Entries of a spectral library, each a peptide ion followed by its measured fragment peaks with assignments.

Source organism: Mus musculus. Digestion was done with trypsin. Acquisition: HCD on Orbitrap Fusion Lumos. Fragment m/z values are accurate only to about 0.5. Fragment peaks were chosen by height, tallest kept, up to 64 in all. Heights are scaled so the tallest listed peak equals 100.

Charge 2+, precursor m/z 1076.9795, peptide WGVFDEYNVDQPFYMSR
159.11   25%
170.07   7%
175.18   17% (y1)
204.21   10%
217.15   6%
227.13   18% (b2-17)
244.16   90% (b2)
245.13   31%
262.21   20% (y2)
263.15   15%
298.20   14%
326.19   7% (b3-17)
343.18   36% (b3)
344.16   6%
392.18   16%
393.20   22% (y3)
408.23   15%
446.20   7%
488.20   9%
491.22   8%
539.21   9% (y4-17)
556.27   21% (y4)
557.24   8% (y4 isotope)
559.23   7%
560.27   8%
587.28   10% (b5-18)
588.26   16% (b5-17)
589.27   7% (b5-17 isotope)
603.30   7%
605.29   7% (b5)
703.36   8% (y5)
716.32   6% (b6-18)
717.29   8% (b6-17)
783.39   16% (y6-17)
784.36   8% (y6-17 isotope)
800.37   92% (y6)
801.44   45% (y6 isotope)
802.36   11%
910.49   13% (y7-18)
911.39   28% (y7-17)
912.40   12% (y7-17 isotope)
928.43   100% (y7)
929.45   53% (y7 isotope)
930.49   10%
1043.48   56% (y8)
1044.45   36% (y8 isotope)
1045.45   8%
1142.53   28% (y9)
1143.51   20% (y9 isotope)
1239.56   9% (y10-17)
1256.61   41% (y10)
1257.58   35% (y10 isotope)
1258.61   11%
1419.67   36% (y11)
1420.66   37% (y11 isotope)
1421.69   11%
1548.70   21% (y12)
1549.73   20% (y12 isotope)
1663.69   22% (y13)
1664.72   28%
1665.70   8%
1810.83   19% (y14)
1811.78   23% (y14 isotope)
1812.80   8%
Posterior probability: 0.99

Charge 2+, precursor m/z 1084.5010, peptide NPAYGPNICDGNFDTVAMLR
168.12   6%
169.18   15%
175.17   18% (y1)
184.16   11% (a2)
186.14   6%
195.17   16% (b2-17)
204.18   14%
212.21   100% (b2)
213.17   6%
224.15   7%
249.15   10%
265.23   23% (b3-18)
266.22   41% (b3-17)
269.18   7%
276.21   7%
283.19   49% (b3)
284.11   7%
288.22   9% (y2)
325.22   7%
332.21   9%
345.25   6%
354.27   9%
382.16   6%
389.20   7%
401.27   7% (y3-18)
418.20   8% (a4)
419.24   10% (y3)
429.19   10% (b4-17)
446.21   10% (b4)
458.20   8%
468.23   6%
485.23   7% (b5-18)
486.20   17% (b5-17)
490.28   18% (y4)
503.24   10% (b5)
517.32   7%
583.29   6% (b6-17)
589.34   10% (y5)
603.35   6%
690.41   51% (y6)
691.34   10% (y6 isotope)
805.43   16% (y7)
833.53   9% (y15^2+)
952.52   14% (y8)
1027.68   8% (y19^2+)
1040.56   7%
1066.61   13% (y9)
1123.56   75% (y10)
1124.54   20% (y10 isotope)
1238.61   26% (y11)
1239.61   9% (y11 isotope)
1341.62   74% (y12)
1342.60   23% (y12 isotope)
1454.72   16% (y13)
1455.70   7% (y13 isotope)
1568.78   10% (y14)
1665.85   44% (y15)
1666.86   18% (y15 isotope)
1705.81   7% (y16-17)
1722.86   69% (y16)
1723.87   36% (y16 isotope)
1885.89   27% (y17)
1886.98   16% (y17 isotope)
1956.94   8% (y18)
Posterior probability: 0.99

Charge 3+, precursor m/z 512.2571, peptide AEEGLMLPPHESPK
130.13   5% (y1-17)
136.14   28%
143.22   5%
147.10   6% (y1)
155.09   12%
167.16   6%
173.15   52% (a2)
175.16   8%
184.16   7%
187.14   8%
201.16   35% (b2)
212.20   15%
217.18   14%
235.14   5%
244.25   5% (y2)
245.18   9%
257.14   6%
283.21   6%
299.27   8% (y5^2+)
300.22   17%
302.20   11% (a3)
331.30   5% (y3)
337.19   11%
347.78   11% (y6^2+)
355.21   5%
383.22   6%
386.26   6%
387.24   6%
396.23   36% (y7^2+)
396.83   23%
407.30   10%
411.18   6%
413.20   7%
431.25   5%
458.33   7%
460.26   5% (y4)
461.18   7%
494.32   6%
500.35   5% (b5)
503.48   8%
517.30   12%
518.30   7%
548.27   9%
565.29   6%
587.35   8%
597.36   11% (y5)
687.42   8%
694.38   28% (y6)
695.37   9% (y6 isotope)
714.42   10%
716.39   6%
762.40   7%
773.38   6% (y7-18)
776.36   5%
791.43   100% (y7)
792.42   42% (y7 isotope)
802.43   8%
813.46   46%
859.48   14%
860.47   7%
904.50   12% (y8)
905.51   7% (y8 isotope)
927.50   6%
1035.53   5% (y9)
Posterior probability: 0.99

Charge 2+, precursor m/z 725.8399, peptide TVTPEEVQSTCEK
129.14   16% (y1-18)
130.14   10%
147.22   17% (y1)
158.12   5%
159.13   10%
171.18   9%
173.18   100% (a2)
174.17   7%
199.19   20%
200.34   6%
201.17   79% (b2)
202.07   7%
227.16   17%
228.14   6%
258.18   10% (y2-18)
302.20   21% (b3)
328.21   6%
356.16   17%
357.13   5%
379.23   7% (y3)
416.23   5%
455.20   12%
457.19   8%
480.18   8% (y4)
556.28   6%
566.42   10% (y10-18^2+)
567.26   29% (y5)
568.27   9% (y5 isotope)
575.40   84% (y10^2+)
583.24   7%
603.40   8%
616.96   12% (y11-18^2+)
624.48   5%
625.94   33% (y11^2+)
639.34   6% (b6-18)
676.88   13%
678.32   12% (y6-17)
692.37   7%
695.32   26% (y6)
696.35   8% (y6 isotope)
707.46   7%
708.46   8%
716.63   8%
717.41   8%
791.39   8%
794.37   24% (y7)
795.35   7% (y7 isotope)
817.49   5%
835.41   8%
904.49   9%
905.46   7%
906.46   7%
923.43   37% (y8)
924.46   10% (y8 isotope)
1021.50   7%
1034.52   6% (y9-18)
1052.52   30% (y9)
1053.48   10% (y9 isotope)
1091.48   8%
1119.45   6%
1149.52   76% (y10)
1150.52   31% (y10 isotope)
1250.55   23% (y11)
1251.56   18% (y11 isotope)
Posterior probability: 0.99

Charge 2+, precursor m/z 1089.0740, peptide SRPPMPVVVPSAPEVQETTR
167.13   12%
168.09   51%
169.08   13%
175.15   29% (y1)
186.16   27%
197.13   17%
204.19   100%
205.16   14%
227.18   79% (b2-17)
228.14   14%
244.20   50% (b2)
274.17   36%
276.18   11% (y2)
284.13   11%
324.29   12% (b3-17)
326.19   19%
366.19   28%
367.25   11%
377.23   30% (y3)
506.23   10% (y4)
522.22   10%
541.28   12% (a5)
569.27   22% (b5)
621.32   23%
720.48   22%
733.42   35% (y6)
765.48   10% (b7)
864.56   17% (b8)
935.55   29% (a9)
942.48   16% (y8-17)
946.51   11% (b9-17)
959.41   18% (y8)
963.59   51% (b9)
964.53   12% (b9 isotope)
967.51   74% (y18^2+)
968.13   45%
1013.59   14% (y9-17)
1067.26   56%
1068.12   10%
1071.61   14%
1074.23   17%
1080.31   71% (precursor-18^2+)
1081.24   11%
1091.51   31%
1147.63   11% (b11)
1190.70   16% (a12)
1197.56   11% (y11-17)
1214.59   72% (y11)
1215.62   25% (y11 isotope)
1218.66   34% (b12)
1219.73   10% (b12 isotope)
1270.83   10%
1313.69   30% (y12)
1371.76   14%
1412.72   14% (y13)
1416.87   11%
1444.82   28% (b14)
1445.87   15% (b14 isotope)
1543.87   12% (b15)
1608.92   39% (y15)
1609.82   20% (y15 isotope)
1800.96   18% (b17)
1934.04   56% (y18)
1934.95   26% (y18 isotope)
Posterior probability: 0.99

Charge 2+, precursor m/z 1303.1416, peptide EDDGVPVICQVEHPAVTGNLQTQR
169.16   9%
175.08   5% (y1)
197.16   15%
204.15   6%
227.13   4% (b2-18)
274.16   4%
310.24   12%
342.16   9% (b3-18)
399.16   11% (b4-18)
404.28   5% (y3)
413.26   12%
417.19   11% (b4)
430.28   5%
460.23   4%
470.25   6%
488.19   14% (a5)
498.25   9% (b5-18)
516.21   11% (b5)
541.27   16%
597.25   5%
613.25   5% (b6)
640.32   13%
641.35   5%
712.38   4% (b7)
769.42   15%
770.36   8%
816.51   9% (y7)
817.45   6% (y7 isotope)
825.42   4% (b8)
878.45   9%
891.03   10% (y16^2+)
906.41   14%
907.53   8%
917.49   23% (y8)
918.48   8% (y8 isotope)
947.80   8% (y17^2+)
1016.55   8% (y9)
1017.59   4% (y9 isotope)
1037.27   10%
1045.83   66% (y19^2+)
1046.68   14%
1087.56   8% (y10)
1088.66   5% (y10 isotope)
1123.89   11% (y21^2+)
1124.64   7%
1167.68   9% (y11-17)
1184.61   100% (y11)
1185.66   67% (y11 isotope)
1186.70   14%
1294.90   10%
1321.77   32% (y12)
1322.70   16% (y12 isotope)
1421.80   5% (b13)
1450.80   22% (y13)
1451.81   16% (y13 isotope)
1549.89   9% (y14)
1550.91   7% (y14 isotope)
1677.95   4% (y15)
1679.01   6%
1780.93   15% (y16)
1781.97   19% (y16 isotope)
1782.96   4%
1894.01   5% (y17)
1895.05   8% (y17 isotope)
Posterior probability: 0.99